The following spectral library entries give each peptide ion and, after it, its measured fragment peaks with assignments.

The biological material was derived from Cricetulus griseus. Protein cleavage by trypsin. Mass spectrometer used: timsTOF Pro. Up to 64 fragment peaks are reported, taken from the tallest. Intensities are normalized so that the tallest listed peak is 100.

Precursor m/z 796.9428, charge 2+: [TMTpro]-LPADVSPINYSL
136.077 58 imm. Y
141.102 8
146.061 12
150.065 5
155.082 9
167.087 5
169.099 11
171.102 6
173.136 9
178.087 3
183.149 45 internal PI-CO
185.099 10
188.099 6
195.090 4
200.070 4
211.143 11 internal PI
213.151 3
219.131 3 y_2+
223.108 5
239.148 4
251.106 4
251.250 43
255.252 58
259.264 54
261.272 55
265.284 56
267.292 57
305.221 4
313.185 13
315.186 5
325.187 14 internal PIN
373.211 9
381.160 4
390.304 6 a_1+
412.219 5 internal SPIN
418.298 40 b_1+
459.332 3
460.254 4
488.252 5 internal PINY
499.226 4
547.289 4
558.257 4
575.276 3 internal PINYS
586.384 11 b_3+
645.291 3
680.342 3
701.412 60 b_4+
706.376 12 y_6+
773.484 4
800.479 46 b_5+
809.389 14
859.512 4 a_6+
869.504 52 b_6-H2O+
886.506 5
887.513 100 b_6+
921.517 7
966.555 6 b_7-H2O+
1069.667 3
1095.515 5
1097.653 9 b_8+
1211.690 6 b_9+
1374.756 24 b_10+
1575.843 3
1595.979 15
Est. probability: 99%

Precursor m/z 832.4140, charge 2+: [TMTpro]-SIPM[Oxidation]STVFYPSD
115.089 6
120.081 33 imm. F
136.076 32 imm. Y
143.080 10
153.094 17
157.094 16
172.077 10
179.140 10
185.094 11
187.093 6
221.077 6 y_2+
249.201 9
251.248 57
255.250 81
259.265 67
261.270 45
265.284 100
314.113 5
317.187 8
318.127 22 y_3+
341.164 11
361.184 8
375.217 13
386.175 4
392.245 8 b_1+
395.180 6
409.724 10
428.236 6
451.314 24
452.248 5
469.253 6
505.337 28 b_2+
507.338 5
522.361 7
533.335 4
552.284 5
568.273 5
575.313 4
577.272 8
623.408 11
764.386 5
806.491 4
825.455 5
827.450 5
834.471 32
853.486 5
869.455 5
873.495 5
880.462 9
893.490 5
919.481 35 b_6-H2O+
937.506 7 b_6+
939.463 4
945.492 5
990.509 9
1008.571 5
1018.568 19 b_7-H2O+
1037.575 9
1119.637 6 b_8-CH4SO+
1183.641 13 b_8+
1285.612 8
1661.927 71
1663.975 17
1857.925 6
Est. probability: 95%